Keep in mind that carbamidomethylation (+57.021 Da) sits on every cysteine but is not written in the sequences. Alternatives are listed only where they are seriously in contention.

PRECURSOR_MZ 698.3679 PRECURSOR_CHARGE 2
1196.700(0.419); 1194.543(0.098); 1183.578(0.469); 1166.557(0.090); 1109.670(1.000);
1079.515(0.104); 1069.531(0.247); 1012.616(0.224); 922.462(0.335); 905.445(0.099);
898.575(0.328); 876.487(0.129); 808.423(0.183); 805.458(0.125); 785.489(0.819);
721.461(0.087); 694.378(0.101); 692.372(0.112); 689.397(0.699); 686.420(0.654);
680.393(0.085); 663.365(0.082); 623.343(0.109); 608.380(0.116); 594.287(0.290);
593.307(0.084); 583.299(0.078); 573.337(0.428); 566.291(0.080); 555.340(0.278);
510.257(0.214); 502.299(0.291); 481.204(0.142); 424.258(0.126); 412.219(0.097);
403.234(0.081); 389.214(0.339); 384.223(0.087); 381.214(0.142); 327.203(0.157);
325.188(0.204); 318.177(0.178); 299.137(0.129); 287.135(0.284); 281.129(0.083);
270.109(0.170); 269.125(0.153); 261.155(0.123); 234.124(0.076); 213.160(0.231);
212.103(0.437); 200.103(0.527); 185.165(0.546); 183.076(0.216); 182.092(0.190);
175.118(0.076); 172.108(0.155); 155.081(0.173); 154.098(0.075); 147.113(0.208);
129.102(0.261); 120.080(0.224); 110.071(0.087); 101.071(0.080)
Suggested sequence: LVNFNNAIEAYK
Match confidence: 99%
Modifications: none; Precursor mass error: +1.3 ppm; Intensity explained: 25%; Cleavages seen: 9 of 11; Source protein: Eukaryotic translation initiation factor 3 subunit E (TGME49_273520, A0A125YQR2); Species: Toxoplasma gondii
Annotation: 147.113: y1; 381.214: y3; 510.257: y4; 623.343: y5; 694.378: y6; 808.423: y7; 922.462: y8; 1069.531: y9; 1183.578: y10; 213.160: b2; 327.203: b3; 129.102: y1-H2O; 905.445: y8-NH3; 1166.557: y10-NH3; 185.165: a2; 120.080: immonium F

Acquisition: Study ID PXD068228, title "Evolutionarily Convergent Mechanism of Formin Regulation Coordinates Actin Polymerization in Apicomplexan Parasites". The analysed material came from Toxoplasma gondii ME49. Recorded for this sample: strain: ME49; extract: in-gel tryptic digest. The proteins underwent trypsin digestion. Spectrometer: Orbitrap Eclipse.